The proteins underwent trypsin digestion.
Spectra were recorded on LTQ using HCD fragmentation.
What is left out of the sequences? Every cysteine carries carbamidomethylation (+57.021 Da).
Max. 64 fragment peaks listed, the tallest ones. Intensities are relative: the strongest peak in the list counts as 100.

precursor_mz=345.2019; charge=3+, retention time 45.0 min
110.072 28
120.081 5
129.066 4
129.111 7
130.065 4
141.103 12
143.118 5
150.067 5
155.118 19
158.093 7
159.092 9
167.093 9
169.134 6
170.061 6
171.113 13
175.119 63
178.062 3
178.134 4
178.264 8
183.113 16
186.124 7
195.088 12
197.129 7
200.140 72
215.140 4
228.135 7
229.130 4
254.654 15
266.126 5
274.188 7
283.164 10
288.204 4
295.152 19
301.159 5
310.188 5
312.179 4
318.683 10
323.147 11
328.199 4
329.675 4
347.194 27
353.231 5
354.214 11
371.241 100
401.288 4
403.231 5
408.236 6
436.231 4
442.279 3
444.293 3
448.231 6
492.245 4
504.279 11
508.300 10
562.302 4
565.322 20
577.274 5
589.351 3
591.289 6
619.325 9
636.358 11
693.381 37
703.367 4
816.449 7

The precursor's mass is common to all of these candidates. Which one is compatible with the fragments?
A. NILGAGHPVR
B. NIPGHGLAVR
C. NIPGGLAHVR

Which one? A, NILGAGHPVR.

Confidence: 0.99
Ions assigned: 175.119: y1; 274.188: y2; 371.241: y3; 186.124: y3 2+; 508.300: y4; 254.654: y4 2+; 565.322: y5; 283.164: y5 2+; 636.358: y6; 318.683: y6 2+; 693.381: y7; 347.194: y7 2+; 228.135: b2; 158.093: y1-NH3; 353.231: y3-H2O; 354.214: y3-NH3; 200.140: a2; 129.066: int(GA); 143.118: int(LG-CO); 167.093: int(GH-CO); 169.134: int(PV-CO); 171.113: int(LG); 195.088: int(GH); 197.129: int(PV); 266.126: int(AGH); 323.147: int(GAGH); 110.072: immonium H